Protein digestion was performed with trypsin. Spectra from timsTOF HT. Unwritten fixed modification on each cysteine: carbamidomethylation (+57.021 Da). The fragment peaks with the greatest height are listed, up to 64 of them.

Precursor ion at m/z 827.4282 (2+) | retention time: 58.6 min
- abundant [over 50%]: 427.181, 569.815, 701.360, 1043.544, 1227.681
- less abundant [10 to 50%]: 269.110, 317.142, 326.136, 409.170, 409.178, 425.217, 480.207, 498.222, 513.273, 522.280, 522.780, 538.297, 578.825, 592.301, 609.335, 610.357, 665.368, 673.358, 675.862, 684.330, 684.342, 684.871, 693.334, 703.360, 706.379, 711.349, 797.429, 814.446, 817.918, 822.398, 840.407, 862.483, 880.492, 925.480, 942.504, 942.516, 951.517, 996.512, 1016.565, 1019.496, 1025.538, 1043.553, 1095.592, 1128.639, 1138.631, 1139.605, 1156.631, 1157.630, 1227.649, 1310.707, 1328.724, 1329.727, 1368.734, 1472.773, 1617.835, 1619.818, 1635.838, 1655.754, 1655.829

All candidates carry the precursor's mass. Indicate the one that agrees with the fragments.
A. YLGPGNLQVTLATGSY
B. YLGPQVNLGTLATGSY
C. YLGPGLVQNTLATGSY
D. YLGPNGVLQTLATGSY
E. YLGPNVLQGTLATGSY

Answer: D, YLGPNGVLQTLATGSY.

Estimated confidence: high, 99%
Ions assigned: 269.110 -> y2; 326.136 -> y3; 427.181 -> y4; 498.222 -> y5; 840.407 -> y8; 701.360 -> b7; 814.446 -> b8; 942.504 -> b9; 1043.553 -> b10; 1156.631 -> b11; 1227.681 -> b12; 1328.724 -> b13; 1472.773 -> b15; 409.170 -> y4-H2O; 480.207 -> y5-H2O; 822.398 -> y8-H2O; 684.330 -> b7-NH3; 797.429 -> b8-NH3; 925.480 -> b9-NH3; 1025.538 -> b10-H2O; 1138.631 -> b11-H2O; 1139.605 -> b11-NH3; 1310.707 -> b13-H2O; 1368.734 -> b14-NH3; 1128.639 -> a11; 609.335 -> internal-PNGVLQ